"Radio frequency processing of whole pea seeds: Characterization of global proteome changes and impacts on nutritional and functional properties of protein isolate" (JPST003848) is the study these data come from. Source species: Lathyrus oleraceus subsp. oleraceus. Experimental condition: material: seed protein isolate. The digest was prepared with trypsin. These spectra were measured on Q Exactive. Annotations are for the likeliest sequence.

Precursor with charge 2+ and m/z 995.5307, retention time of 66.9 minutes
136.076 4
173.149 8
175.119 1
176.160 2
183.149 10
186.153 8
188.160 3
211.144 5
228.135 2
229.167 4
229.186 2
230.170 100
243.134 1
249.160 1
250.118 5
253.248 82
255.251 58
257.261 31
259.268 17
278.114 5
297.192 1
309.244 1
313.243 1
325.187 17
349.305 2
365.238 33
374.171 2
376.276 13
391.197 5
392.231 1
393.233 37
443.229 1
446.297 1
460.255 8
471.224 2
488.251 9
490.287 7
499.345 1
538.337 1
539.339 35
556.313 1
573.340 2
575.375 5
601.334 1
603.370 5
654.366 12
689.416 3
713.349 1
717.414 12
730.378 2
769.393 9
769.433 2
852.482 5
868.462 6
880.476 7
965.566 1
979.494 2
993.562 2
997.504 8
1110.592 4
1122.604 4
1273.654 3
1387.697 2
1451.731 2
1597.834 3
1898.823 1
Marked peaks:
| m/z | ion |
|---|---|
| 376.28 | y1 |
| 539.34 | y2 |
| 654.37 | y3 |
| 769.39 | y4 |
| 868.46 | y5 |
| 997.50 | y6 |
| 1110.59 | y7 |
| 1273.65 | y8 |
| 1387.70 | y9 |
| 1597.83 | y11 |
| 393.23 | b1 |
| 490.29 | b2 |
| 603.37 | b3 |
| 717.41 | b4 |
| 880.48 | b5 |
| 993.56 | b6 |
| 1122.60 | b7 |
| 1451.73 | b10 |
| 979.49 | y6-H2O |
| 365.24 | a1 |
| 575.38 | a3 |
| 689.42 | a4 |
| 852.48 | a5 |
| 965.57 | a6 |
| 325.19 | internal PIN |
| 391.20 | internal INY |
| 488.25 | internal PINY |
| 601.33 | internal PINYI |
| 730.38 | internal PINYIE |
| 136.08 | Imm-Y |
| 230.17 | cleaved tag |
Interpretation: [TMT6plex]-YPINYIEVDDYK[TMT6plex]
P(correct): 99%
Alternative assignments: nothing close
Modified residues: a TMT 6/10/11-plex tag on the N-terminus and a TMT 6/10/11-plex tag on K12; Calculated mass: 1989.0501 Da; Matched intensity: 56%; Protein: NAD-dependent epimerase/dehydratase domain-containing protein (KIW84_076980, A0A9D4VZ76); Order not fixed by the main ion series: none